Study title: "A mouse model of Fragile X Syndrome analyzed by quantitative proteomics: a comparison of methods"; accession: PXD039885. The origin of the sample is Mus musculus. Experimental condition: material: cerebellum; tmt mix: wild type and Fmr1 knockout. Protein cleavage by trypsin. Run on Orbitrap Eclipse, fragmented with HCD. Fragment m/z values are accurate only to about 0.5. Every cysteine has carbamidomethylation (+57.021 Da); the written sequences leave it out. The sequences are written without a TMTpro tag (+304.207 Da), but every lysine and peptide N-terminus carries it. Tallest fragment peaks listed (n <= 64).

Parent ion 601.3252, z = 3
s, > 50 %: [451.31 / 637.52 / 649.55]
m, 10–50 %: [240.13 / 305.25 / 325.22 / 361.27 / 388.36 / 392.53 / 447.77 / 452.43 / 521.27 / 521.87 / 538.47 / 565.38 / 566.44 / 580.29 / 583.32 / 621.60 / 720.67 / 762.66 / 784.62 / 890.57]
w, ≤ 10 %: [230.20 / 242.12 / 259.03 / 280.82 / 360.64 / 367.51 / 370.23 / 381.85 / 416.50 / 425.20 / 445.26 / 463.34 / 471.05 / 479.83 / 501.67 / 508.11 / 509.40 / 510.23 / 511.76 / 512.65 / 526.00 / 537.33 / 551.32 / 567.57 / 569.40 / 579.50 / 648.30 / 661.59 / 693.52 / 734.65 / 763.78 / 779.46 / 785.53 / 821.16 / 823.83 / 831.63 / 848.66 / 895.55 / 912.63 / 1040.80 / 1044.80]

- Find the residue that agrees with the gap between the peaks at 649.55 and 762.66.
  The gap amounts to 113.11; the matching residue is leucine or isoleucine (L/I) at residue mass 113.08.

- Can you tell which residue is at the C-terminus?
  K, that is, lysine.

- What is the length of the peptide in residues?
  Number of residues: 10.

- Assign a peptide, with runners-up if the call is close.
  SEQIQQM(+15.99)ADK
Posterior probability: 99%

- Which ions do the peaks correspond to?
  b3 649.55, y3 637.52, y1 451.31, y2 566.44, b4 762.66, b5 890.57, b1 392.53, b7++ 583.32, a3 621.60, y4 784.62, y1 13C 452.43, y2 13C 567.57, b4 13C 763.78, y5 912.63, y4 13C 785.53, y6 1040.80

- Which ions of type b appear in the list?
  b1, b3, b4, b5 and b7.

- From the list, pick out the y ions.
  y1, y2, y3, y4, y5 and y6.